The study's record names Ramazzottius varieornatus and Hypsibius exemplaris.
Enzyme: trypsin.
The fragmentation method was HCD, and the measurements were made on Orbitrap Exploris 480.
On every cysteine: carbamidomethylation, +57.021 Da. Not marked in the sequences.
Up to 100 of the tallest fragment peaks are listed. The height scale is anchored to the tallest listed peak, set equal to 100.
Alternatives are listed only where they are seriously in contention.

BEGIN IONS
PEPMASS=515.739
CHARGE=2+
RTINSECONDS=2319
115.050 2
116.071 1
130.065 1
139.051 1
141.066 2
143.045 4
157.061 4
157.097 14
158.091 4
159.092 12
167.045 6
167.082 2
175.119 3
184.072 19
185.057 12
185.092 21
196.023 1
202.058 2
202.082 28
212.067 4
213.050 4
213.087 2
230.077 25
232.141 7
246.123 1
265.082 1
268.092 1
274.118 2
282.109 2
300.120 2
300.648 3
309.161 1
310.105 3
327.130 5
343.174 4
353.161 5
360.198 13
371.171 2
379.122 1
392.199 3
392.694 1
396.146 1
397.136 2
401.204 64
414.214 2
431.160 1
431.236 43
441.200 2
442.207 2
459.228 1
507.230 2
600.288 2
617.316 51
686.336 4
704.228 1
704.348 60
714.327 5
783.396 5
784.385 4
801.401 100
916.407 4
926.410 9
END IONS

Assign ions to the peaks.
m/z 175.119: y1
m/z 232.141: y2
m/z 360.198: y3
m/z 431.236: y4
m/z 617.316: y5
m/z 309.161: y5++
m/z 704.348: y6
m/z 801.401: y7
m/z 401.204: y7++
m/z 230.077: b2
m/z 327.130: b3
m/z 158.091: y1-NH3
m/z 343.174: y3-NH3
m/z 414.214: y4-NH3
m/z 600.288: y5-NH3
m/z 300.648: y5-NH3++
m/z 686.336: y6-H2O
m/z 783.396: y7-H2O
m/z 392.199: y7-H2O++
m/z 392.694: y7-NH3++
m/z 212.067: b2-H2O
m/z 213.050: b2-NH3
m/z 310.105: b3-NH3
m/z 397.136: b4-NH3
m/z 202.082: a2
m/z 507.230: precursor-NH3++
m/z 157.097: internal-PS-CO
m/z 167.082: internal-PS-H2O
m/z 185.092: internal-PS
m/z 213.087: internal-DP
m/z 246.123: internal-SW-CO
m/z 274.118: internal-SW
m/z 282.109: internal-DPS-H2O
m/z 300.120: internal-DPS
m/z 353.161: internal-PSW-H2O
m/z 371.171: internal-PSW
m/z 442.207: internal-PSWA
m/z 159.092: Imm-W

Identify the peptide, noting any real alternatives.
NDPSWAQGR
How sure: almost certain, 99%

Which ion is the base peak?
That peak, m/z 801.401, is y7: the last 7 residues (PSWAQGR), charge 1+.